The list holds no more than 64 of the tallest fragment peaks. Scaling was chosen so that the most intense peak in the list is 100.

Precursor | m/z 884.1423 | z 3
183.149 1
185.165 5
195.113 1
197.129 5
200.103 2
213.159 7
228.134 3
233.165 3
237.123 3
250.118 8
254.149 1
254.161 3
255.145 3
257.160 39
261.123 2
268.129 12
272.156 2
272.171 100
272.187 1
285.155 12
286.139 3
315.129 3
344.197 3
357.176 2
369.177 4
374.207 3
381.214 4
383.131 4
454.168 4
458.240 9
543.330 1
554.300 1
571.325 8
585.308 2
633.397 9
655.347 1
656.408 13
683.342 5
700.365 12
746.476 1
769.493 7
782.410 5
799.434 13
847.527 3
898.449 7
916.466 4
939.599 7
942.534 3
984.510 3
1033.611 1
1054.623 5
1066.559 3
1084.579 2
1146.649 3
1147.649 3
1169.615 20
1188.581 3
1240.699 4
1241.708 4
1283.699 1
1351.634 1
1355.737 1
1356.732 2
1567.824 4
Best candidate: [Carbamidomethyl]-NIPVFNLEVPTSLPGVDTSILDPR - long shot / NIPVFNLE[Carbamidomethyl]VPTSLPGVDTSILDPR - long shot
The site of the modification is ambiguous.
Precursor neutral mass: 2649.405 Da
Labelled peaks, taking the likeliest candidate: 272.171 -> y2; 916.466 -> y8; 1169.615 -> y11; 585.308 -> y11²⁺; 1567.824 -> y15; 285.155 -> b2; 984.510 -> b8; 254.161 -> y2-H2O; 255.145 -> y2-NH3; 898.449 -> y8-H2O; 268.129 -> b2-NH3; 1066.559 -> b9-NH3; 257.160 -> a2; 197.129 -> PV internal; 228.134 -> NL internal; 254.149 -> PGV internal; 286.139 -> PTS internal; 344.197 -> PVF internal; 357.176 -> NLE internal; 369.177 -> PGVD internal; 458.240 -> PVFN internal; 571.325 -> PVFNL internal; 700.365 -> PVFNLE internal

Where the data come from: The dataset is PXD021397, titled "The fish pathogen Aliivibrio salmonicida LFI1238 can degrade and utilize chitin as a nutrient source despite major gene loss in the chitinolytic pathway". The sample comes from Aliivibrio salmonicida LFI1238. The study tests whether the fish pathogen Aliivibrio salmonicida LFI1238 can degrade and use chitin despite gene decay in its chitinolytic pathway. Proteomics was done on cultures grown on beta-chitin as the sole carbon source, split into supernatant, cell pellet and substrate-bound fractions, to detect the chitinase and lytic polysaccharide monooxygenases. Experimental condition: strain: LFI1238; medium: minimal medium with 1% beta-chitin as sole carbon source; time: mid-exponential phase. The sample was digested using trypsin. Instrument and fragmentation method: Q Exactive, HCD.